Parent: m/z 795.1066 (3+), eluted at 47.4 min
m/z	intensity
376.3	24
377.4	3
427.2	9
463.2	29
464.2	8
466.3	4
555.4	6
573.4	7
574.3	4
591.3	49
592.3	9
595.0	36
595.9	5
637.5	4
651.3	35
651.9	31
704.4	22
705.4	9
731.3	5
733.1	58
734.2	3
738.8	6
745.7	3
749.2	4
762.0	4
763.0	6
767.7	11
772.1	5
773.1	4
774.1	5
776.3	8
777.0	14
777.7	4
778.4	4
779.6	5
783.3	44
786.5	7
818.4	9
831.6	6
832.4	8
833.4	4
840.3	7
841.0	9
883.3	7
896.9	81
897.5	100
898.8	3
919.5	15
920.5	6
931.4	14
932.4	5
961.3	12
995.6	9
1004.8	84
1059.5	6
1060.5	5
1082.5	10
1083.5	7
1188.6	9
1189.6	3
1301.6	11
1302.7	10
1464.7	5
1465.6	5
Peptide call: (+229.16)-M(+15.99)AEQIIQEIYSQIQSK(+229.16)
Confidence: very strong, 99%
Error: +4.6 ppm
Intensity explained: 69%
Bond coverage: 11 of 15
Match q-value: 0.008
Protein: Transketolase (TKT, P29401)
Residues: 266-281
Organism: Homo sapiens
Observed mass: 2382.298 Da
Identified fragments: 376.3 [y1], 377.4 [y1 isotope], 463.2 [y2], 464.2 [y2 isotope], 573.4 [y3-H2O], 591.3 [y3], 592.3 [y3 isotope], 595.0 [b8²⁺], 651.3 [b9²⁺], 704.4 [y4], 733.1 [b10²⁺], 767.7 [b11-H2O²⁺], 783.3 [y11²⁺], 818.4 [b5], 832.4 [y5], 833.4 [y5 isotope], 896.9 [b13²⁺], 919.5 [y6], 920.5 [y6 isotope], 931.4 [b6], 932.4 [b6 isotope], 961.3 [b14²⁺], 995.6 [b15-H2O²⁺ or y15-NH3²⁺], 1004.8 [b15²⁺], 1059.5 [b7], 1060.5 [b7 isotope], 1082.5 [y7], 1083.5 [y7 isotope], 1188.6 [b8], 1189.6 [b8 isotope], 1301.6 [b9], 1302.7 [b9 isotope], 1464.7 [b10], 1465.6 [b10 isotope]

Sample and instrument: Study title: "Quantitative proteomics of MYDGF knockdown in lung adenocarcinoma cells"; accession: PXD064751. The sample comes from Homo sapiens. Protein digestion was performed with trypsin. Instrument and fragmentation method: Orbitrap Fusion Lumos, CID. MS2 resolution: low (0.5 m/z tolerance).